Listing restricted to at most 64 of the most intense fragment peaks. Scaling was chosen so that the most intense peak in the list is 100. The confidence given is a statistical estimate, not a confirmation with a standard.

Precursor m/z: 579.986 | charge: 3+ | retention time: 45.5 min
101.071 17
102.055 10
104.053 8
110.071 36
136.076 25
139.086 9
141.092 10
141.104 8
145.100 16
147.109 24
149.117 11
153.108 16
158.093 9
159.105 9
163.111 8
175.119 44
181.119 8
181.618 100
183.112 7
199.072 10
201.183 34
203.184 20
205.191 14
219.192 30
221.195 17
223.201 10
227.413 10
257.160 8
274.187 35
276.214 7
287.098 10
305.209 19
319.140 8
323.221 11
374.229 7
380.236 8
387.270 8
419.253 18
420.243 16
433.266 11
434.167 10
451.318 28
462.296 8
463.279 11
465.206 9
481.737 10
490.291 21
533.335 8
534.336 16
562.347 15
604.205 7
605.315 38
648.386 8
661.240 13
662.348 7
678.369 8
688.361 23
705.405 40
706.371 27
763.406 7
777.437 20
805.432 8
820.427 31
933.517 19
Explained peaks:
175.12,y1+ +R
274.19,y2+ +V
387.27,y3+ +I
534.34,y4+ +F
648.39,y5+ +N
705.41,y6+ +G
820.43,y7+ +D
933.52,y8+ +L
433.27,b1+ +(+304.21)-Q
605.32,b2+ +D(+57.02)
706.37,b3+ +T
805.43,b4+ +V
158.09,y1-NH3+
257.16,y2-NH3+
688.36,b3-H2O+
678.37,a3+
777.44,a4+
287.10,internal DGN
319.14,internal GNF
434.17,internal DGNF
101.07,imm(Q)
Candidates:
1. (+304.21)-QD(+57.02)TVLDGNFIVR: moderate
Measured neutral mass: 1736.936 Da

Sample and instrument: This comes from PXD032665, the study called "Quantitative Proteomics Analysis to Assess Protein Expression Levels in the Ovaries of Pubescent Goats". Sampled organism(s): Capra hircus. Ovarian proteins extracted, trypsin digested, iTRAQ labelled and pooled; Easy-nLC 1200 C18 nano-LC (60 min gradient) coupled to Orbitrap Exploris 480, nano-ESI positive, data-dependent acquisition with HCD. The sample: strain: Anhui white goat; material: ovary; itraq mix: prepubertal and pubertal ovaries. Digestion enzyme: trypsin.